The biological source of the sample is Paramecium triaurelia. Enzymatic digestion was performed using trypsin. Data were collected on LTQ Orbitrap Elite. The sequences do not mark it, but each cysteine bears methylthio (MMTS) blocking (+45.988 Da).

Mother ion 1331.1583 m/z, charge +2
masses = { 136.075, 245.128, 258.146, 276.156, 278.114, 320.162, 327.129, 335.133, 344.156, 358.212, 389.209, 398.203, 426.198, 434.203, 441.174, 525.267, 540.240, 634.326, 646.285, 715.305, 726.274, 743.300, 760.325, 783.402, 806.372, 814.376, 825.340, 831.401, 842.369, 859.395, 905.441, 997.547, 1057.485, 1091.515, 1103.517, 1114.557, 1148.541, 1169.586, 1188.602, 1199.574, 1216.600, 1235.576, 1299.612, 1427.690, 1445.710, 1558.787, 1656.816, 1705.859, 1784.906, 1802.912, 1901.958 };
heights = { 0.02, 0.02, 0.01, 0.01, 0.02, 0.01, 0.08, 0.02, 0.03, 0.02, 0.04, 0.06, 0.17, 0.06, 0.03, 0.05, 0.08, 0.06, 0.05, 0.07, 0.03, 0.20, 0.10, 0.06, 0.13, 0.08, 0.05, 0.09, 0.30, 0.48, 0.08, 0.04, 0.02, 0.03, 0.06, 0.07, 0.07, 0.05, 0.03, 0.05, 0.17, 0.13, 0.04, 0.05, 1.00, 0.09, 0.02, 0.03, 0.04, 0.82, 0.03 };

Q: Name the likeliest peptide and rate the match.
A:
- VGYNPDNVPFIPISGWVGDNMLEK, secure

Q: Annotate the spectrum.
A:
* 1445.710 = y13
* 1802.912 = y16
* 859.395 = b8
* 842.369 = b8-NH3
* 743.300 = b7-NH3
* 426.198 = int PDNV
* 1216.600 = b11
* 1235.576 = y11
* 806.372 = y7
* 760.325 = b7
* 1558.787 = y14
* 831.401 = a8
* 905.441 = y8
* 327.129 = int NPD
* 1148.541 = y10
* 1114.557 = y20++
* 434.203 = b4
* 634.326 = y5
* 1103.517 = b10
* 1427.690 = y13-H2O
* 1199.574 = b11-NH3
* 646.285 = b6
* 1784.906 = y16-H2O
* 1705.859 = y15
* 441.174 = int NPDN
* 1091.515 = y9
* 1188.602 = a11
* 136.075 = Imm-Y
* 335.133 = int GYN
* 358.212 = int PFI
* 245.128 = int PF
* 278.114 = int YN
* 276.156 = y2
* 258.146 = y2-H2O
* 320.162 = b3

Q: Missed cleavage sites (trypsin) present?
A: Missed sites: 0.